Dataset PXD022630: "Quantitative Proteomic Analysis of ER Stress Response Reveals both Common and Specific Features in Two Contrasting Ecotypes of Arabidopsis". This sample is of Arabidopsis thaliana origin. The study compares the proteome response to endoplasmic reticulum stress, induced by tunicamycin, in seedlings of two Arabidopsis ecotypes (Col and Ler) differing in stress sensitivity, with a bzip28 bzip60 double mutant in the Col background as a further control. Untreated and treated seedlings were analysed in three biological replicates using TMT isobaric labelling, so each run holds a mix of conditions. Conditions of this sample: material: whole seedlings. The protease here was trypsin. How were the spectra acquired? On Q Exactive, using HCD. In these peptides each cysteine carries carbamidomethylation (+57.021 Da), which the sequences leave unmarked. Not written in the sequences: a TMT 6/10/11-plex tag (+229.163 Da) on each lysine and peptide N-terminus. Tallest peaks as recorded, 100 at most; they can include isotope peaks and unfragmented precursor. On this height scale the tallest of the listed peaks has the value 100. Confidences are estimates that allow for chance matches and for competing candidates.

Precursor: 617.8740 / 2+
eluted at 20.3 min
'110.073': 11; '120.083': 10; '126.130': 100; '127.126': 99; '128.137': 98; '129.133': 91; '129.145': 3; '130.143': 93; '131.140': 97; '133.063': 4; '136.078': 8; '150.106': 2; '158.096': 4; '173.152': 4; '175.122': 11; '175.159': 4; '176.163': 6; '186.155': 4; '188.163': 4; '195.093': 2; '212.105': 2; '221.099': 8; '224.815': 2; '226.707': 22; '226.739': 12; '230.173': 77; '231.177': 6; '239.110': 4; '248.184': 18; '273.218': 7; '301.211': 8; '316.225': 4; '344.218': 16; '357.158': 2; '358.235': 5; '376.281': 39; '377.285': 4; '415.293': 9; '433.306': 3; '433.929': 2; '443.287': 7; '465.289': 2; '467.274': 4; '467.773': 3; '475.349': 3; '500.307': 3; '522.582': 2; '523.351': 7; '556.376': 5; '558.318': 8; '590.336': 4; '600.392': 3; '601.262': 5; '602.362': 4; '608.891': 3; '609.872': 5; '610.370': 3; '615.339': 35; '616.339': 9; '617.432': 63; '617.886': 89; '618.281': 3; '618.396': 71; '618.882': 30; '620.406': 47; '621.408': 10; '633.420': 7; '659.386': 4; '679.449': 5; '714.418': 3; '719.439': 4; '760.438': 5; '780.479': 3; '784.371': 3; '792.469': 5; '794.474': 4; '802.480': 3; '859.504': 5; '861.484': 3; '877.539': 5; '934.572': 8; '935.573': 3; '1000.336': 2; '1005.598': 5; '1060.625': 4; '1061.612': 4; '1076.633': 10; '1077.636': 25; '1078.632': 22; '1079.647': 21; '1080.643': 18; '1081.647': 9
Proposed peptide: NVGDPFK
Estimated confidence: 0.99
Calculated mass: 1233.7123 Da
Mass error: +17.1 ppm
Matched intensity: 57%
Cleavages seen: 6 of 6
Measured neutral mass: 1233.733 Da
Order taken from the database: none
Fragment assignments:
120.083: immonium F
126.130: tag reporter
127.126: tag reporter
128.137: tag reporter
129.133: tag reporter
129.145: tag reporter
130.143: tag reporter
131.140: tag reporter
230.173: cleaved tag
231.177: cleaved tag 13C
316.225: a1
344.218: b1
376.281: y1
377.285: y1 13C
415.293: a2
443.287: b2
500.307: b3
523.351: y2
615.339: b4
616.339: b4 13C
620.406: y3
621.408: y3 13C